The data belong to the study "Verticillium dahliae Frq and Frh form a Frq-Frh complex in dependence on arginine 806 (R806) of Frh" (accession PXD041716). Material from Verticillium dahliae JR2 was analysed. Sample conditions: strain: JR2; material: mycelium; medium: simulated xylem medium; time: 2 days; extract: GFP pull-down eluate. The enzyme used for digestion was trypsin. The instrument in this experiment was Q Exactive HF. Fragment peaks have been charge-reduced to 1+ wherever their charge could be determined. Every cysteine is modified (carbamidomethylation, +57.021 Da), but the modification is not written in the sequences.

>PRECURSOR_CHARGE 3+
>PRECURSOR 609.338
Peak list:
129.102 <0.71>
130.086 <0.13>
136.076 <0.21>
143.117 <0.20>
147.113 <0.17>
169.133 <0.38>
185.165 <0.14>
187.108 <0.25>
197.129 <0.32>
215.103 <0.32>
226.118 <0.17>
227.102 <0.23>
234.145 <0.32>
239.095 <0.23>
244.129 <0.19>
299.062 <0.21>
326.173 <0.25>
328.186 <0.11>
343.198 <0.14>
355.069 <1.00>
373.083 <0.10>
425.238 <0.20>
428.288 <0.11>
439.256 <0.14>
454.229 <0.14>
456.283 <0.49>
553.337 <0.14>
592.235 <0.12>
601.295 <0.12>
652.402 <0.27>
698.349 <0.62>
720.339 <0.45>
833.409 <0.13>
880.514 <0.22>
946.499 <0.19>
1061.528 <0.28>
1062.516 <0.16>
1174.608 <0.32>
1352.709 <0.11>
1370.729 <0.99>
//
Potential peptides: unidentified
Precursor neutral mass: 1824.992 Da